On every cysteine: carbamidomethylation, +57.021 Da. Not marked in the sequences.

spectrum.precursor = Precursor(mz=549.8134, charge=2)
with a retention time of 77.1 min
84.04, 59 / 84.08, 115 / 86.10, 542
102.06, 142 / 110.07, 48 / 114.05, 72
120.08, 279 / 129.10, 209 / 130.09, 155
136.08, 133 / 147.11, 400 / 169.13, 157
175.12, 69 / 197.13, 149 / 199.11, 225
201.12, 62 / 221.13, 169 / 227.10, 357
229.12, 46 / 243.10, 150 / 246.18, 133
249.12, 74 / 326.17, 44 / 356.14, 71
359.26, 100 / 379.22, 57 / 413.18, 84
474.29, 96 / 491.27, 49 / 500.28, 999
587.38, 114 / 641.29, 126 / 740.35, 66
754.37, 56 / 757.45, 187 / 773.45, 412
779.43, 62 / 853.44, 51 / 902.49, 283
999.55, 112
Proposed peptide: VPEWIDIVK
Conf.: 99%
PTMs: none
Calculated mass: 1097.6121 Da
Precursor mass error: +0.1 ppm
Explained intensity: 80%
Cleavages seen: 8 of 8
Source protein: 40S ribosomal protein S19a (100113728, A0A7M7G3M2)
Protein positions: 30-38
Precursor neutral mass: 1097.612 Da
Order not fixed by the main ion series: none
Matched peaks: y1 147.11, y2 246.18, y3 359.26, y4 474.29, y5 587.38, y6 773.45, y7 902.49, y8 999.55, y8++ 500.28, b2 197.13, b3 326.17, b6 740.35, b7 853.44, y1-H2O 129.10, y1-NH3 130.09, y8-H2O++ 491.27, a2 169.13, internal PE-CO 199.11, internal ID-CO 201.12, internal PE 227.10, internal ID 229.12, internal PEW 413.18, internal PEWID 641.29, internal PEWIDI 754.37, E-H2O immonium 84.04, K-NH3 immonium 84.08, L/I immonium 86.10, E immonium 102.06

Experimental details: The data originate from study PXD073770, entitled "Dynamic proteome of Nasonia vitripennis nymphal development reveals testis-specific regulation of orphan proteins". The sample was taken from Nasonia vitripennis. Proteins were digested with trypsin. Note that the instrument was Q Exactive HF.